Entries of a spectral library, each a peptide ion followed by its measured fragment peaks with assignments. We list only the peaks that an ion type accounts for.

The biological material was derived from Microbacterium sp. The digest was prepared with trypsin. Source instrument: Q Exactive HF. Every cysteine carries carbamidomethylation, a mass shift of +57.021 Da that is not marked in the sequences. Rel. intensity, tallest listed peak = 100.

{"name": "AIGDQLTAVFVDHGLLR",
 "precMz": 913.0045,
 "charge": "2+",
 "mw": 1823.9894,
 "mz": [157.13,173.06,175.12,185.13,199.18,214.16,227.17,242.15,244.09,286.14,288.20,301.11,414.20,457.24,458.31,467.23,468.21,485.23,570.33,595.37,598.32,681.36,699.37,710.40,752.40,770.40,809.47,956.53,957.53,1055.60,1056.60,1126.64,1210.66,1227.69],
 "intensity": [58,11,34,39,5,5,4,20,18,33,10,37,14,8,23,8,4,26,9,100,10,5,5,31,8,8,28,72,85,47,57,44,4,71],
 "annotation": ["a2","int. GD","y1","b2","int. LL-CO","a3","int. LL","b3","int. DQ","int. IGD","y2","int. GDQ","int. IGDQ","a5","y4","b5-H2O","b5-NH3","b5","a6","y5","b6","b7-H2O","b7","y6","b8-H2O","b8","y7","y8","y8 isotope","y9","y9 isotope","y10","y11-NH3","y11"]}
Conf.: 99%

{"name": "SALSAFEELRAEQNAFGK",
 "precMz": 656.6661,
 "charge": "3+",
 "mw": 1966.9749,
 "mz": [147.11,159.08,173.13,183.11,186.12,187.11,191.12,201.12,204.13,219.11,244.17,254.15,272.16,277.12,341.18,351.20,359.19,406.16,422.24,664.34,848.92,864.42,1003.49,1133.60],
 "intensity": [24,100,19,16,17,3,12,28,86,4,6,15,30,11,6,44,5,3,11,4,4,4,4,4],
 "annotation": ["y1","b2","int. LS-CO","int. LS-H2O","y2-H2O","y2-NH3","int. AF-CO","int. LS","y2","int. AF","a3","b3-H2O","b3","int. FE","b4-H2O","y3","b4","int. FEE","y4","y6","y15++","y8","y9-NH3","y10"]}
Conf.: 99%

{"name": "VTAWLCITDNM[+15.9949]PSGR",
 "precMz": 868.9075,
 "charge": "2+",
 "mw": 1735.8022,
 "mz": [159.09,175.12,183.11,230.13,232.14,254.15,258.12,274.12,359.17,416.22,458.24,677.30,893.38,1166.49,1167.49],
 "intensity": [100,9,30,9,10,48,34,13,9,44,9,13,15,27,34],
 "annotation": ["imm. W","y1","b2-H2O","int. AW-CO","y2","b3-H2O","int. AW","int. LC","int. TAW","y4","b4","y6","y8","y10","y10 isotope"]}
Conf.: 99%